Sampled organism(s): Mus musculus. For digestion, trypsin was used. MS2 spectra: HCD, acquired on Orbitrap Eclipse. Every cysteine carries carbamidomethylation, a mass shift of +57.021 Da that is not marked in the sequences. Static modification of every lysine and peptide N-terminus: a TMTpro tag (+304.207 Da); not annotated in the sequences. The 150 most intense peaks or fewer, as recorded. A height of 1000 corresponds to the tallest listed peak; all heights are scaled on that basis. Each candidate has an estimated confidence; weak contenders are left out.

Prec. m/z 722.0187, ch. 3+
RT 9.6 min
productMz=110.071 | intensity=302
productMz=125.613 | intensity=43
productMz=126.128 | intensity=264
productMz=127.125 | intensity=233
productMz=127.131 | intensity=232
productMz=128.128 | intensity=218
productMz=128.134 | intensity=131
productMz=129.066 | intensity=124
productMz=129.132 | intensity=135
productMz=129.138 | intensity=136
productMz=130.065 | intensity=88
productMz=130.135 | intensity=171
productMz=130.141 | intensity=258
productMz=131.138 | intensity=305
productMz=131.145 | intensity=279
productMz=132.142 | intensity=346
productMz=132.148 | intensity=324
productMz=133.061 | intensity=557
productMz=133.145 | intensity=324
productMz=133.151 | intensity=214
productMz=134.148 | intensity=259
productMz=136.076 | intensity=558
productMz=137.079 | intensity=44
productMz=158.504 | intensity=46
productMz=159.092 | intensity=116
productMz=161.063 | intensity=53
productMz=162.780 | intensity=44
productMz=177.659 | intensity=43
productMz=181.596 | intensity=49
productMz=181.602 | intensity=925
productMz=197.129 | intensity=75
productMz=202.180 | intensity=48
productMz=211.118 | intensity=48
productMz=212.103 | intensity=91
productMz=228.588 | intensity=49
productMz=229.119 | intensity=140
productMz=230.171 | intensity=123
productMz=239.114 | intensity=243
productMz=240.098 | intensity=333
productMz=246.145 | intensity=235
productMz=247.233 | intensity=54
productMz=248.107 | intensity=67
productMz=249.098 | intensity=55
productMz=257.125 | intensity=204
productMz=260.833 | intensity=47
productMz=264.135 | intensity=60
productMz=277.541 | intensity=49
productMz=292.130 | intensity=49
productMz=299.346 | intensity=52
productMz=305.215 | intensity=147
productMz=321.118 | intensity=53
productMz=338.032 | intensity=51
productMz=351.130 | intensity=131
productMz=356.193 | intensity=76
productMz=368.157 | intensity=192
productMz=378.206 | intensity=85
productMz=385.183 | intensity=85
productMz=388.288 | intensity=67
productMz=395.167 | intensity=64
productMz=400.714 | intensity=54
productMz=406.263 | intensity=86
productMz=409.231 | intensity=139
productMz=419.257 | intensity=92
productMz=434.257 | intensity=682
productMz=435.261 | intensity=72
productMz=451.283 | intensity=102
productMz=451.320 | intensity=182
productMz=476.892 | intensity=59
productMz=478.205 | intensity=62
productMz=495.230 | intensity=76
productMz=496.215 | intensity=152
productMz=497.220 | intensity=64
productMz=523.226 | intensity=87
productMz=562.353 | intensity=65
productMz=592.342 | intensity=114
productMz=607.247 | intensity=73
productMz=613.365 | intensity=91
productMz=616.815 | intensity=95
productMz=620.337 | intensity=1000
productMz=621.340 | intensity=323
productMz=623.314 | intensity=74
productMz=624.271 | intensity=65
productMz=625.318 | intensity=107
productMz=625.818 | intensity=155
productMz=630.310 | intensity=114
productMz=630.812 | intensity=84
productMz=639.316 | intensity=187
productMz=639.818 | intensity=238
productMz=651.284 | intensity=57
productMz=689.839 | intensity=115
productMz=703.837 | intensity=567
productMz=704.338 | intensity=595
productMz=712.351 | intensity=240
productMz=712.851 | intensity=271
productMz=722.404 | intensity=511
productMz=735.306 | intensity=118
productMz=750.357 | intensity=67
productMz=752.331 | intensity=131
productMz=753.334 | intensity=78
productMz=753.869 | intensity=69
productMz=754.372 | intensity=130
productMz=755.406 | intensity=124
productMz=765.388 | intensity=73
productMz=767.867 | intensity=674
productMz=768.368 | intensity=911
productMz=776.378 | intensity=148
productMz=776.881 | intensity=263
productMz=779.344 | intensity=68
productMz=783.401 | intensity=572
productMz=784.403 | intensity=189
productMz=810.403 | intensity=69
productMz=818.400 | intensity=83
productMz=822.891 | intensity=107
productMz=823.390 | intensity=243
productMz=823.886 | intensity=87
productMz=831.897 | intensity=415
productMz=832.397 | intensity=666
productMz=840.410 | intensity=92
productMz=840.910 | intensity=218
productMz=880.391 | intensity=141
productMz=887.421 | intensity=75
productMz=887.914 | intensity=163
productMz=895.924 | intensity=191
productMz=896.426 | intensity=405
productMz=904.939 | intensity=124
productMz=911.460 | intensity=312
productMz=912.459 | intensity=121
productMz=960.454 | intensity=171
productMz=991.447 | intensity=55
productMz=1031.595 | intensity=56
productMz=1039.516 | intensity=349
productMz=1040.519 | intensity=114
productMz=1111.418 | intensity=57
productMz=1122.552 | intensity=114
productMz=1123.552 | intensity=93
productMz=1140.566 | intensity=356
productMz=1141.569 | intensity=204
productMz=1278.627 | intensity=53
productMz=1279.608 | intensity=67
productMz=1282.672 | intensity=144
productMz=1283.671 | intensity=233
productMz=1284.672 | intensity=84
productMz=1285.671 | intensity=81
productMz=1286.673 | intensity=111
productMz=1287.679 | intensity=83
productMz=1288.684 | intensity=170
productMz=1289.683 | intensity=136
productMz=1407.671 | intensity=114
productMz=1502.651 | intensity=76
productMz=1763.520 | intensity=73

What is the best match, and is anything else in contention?
EWYQQTHEQQQQLN
Confidence: 0.99

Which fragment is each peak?
110.071 imm(H); 126.128 tag reporter; 127.125 tag reporter; 127.131 tag reporter; 128.128 tag reporter; 128.134 tag reporter; 129.132 tag reporter; 129.138 tag reporter; 130.135 tag reporter; 130.141 tag reporter; 131.138 tag reporter; 131.145 tag reporter; 132.142 tag reporter; 132.148 tag reporter; 133.145 tag reporter; 133.151 tag reporter; 134.148 tag reporter; 136.076 imm(Y); 137.079 imm(Y) isotope; 159.092 imm(W); 229.119 y2-NH3; 246.145 y2; 305.215 tag ion; 356.193 y3-H2O; 368.157 internal THE; 385.183 internal QQQ; 395.167 internal HEQ; 406.263 a1; 434.257 b1; 435.261 b1 isotope; 478.205 internal WYQ; 495.230 internal QQTH; 496.215 internal QTHE; 497.220 internal QTHE isotope; 523.226 internal HEQQ; 592.342 a2; 620.337 b2; 621.340 b2 isotope; 639.316 b7++; 639.818 b7++ isotope; 703.837 b8++; 704.338 b8++ isotope; 755.406 a3; 765.388 b3-H2O; 767.867 b9++; 768.368 b9++ isotope; 783.401 b3; 784.403 b3 isotope; 822.891 b10-H2O++; 823.390 b10-NH3++; 823.886 b10-NH3++ isotope; 831.897 b10++; 832.397 b10++ isotope; 887.421 y7; 895.924 b11++; 896.426 b11++ isotope; 911.460 b4; 912.459 b4 isotope; 1039.516 b5; 1040.519 b5 isotope; 1122.552 b6-H2O; 1123.552 b6-H2O isotope; 1140.566 b6; 1141.569 b6 isotope

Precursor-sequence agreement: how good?
The theoretical value, m/z 722.0175, yields a relative error of +1.7 ppm.

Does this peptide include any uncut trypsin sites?
No missed sites.

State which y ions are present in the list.
y2 and y7.

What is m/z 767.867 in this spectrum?
m/z 767.867: b9++, the first 9 residues (EWYQQTHEQ), charge 2+.